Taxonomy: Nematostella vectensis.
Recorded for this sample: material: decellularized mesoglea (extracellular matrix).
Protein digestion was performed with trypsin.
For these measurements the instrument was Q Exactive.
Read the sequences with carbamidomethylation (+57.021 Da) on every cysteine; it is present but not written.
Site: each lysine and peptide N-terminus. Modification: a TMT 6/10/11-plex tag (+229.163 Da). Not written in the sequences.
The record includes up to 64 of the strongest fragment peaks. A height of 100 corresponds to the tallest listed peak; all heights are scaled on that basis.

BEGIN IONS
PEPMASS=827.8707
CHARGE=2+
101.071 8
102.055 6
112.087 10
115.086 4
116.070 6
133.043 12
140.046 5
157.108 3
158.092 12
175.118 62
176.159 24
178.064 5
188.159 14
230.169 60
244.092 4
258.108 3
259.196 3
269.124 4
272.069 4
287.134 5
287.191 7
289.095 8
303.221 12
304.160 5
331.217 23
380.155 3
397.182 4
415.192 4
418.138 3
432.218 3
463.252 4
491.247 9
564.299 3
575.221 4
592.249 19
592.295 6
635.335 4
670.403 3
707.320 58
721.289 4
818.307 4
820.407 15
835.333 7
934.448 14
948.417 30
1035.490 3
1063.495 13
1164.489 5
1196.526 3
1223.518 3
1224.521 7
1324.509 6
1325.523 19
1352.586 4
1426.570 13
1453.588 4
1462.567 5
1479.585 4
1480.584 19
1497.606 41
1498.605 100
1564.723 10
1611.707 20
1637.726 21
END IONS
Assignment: TCTDINECQER
Estimated probability: 99%
Lower-ranked matches: none close
Formula: C61[13C]4H108N19[15N]O26S2
Calculated mass: 1653.7290 Da
Error: -1.3 ppm
Intensity explained: 56%
Cleavages seen: 10 of 10
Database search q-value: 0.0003
Source protein: Uncharacterized protein (NEMVEDRAFT_v1g212, A7SBZ1)
Residues: 525-535
Protein's organism: Nematostella vectensis
Neutral mass: 1653.727 Da
Peak annotations: 175.118 y(1), 304.160 y(2), 432.218 y(3), 592.249 y(4), 721.289 y(5), 835.333 y(6), 948.417 y(7), 1164.489 y(9), 1324.509 y(10), 331.217 b(1), 491.247 b(2), 592.295 b(3), 707.320 b(4), 820.407 b(5), 934.448 b(6), 1063.495 b(7), 1223.518 b(8), 157.108 y(1)-H2O, 158.092 y(1)-NH3, 287.134 y(2)-NH3, 415.192 y(3)-NH3, 575.221 y(4)-NH3, 818.307 y(6)-NH3, 303.221 a(1), 463.252 a(2), 564.299 a(3), 1035.490 a(7), 244.092 NE internal, 258.108 QE internal, 289.095 CQ internal, 418.138 ECQ internal, 101.071 Q immonium, 102.055 E immonium, 112.087 R-NH3 immonium, 133.043 C(cam) immonium, 230.169 cleaved tag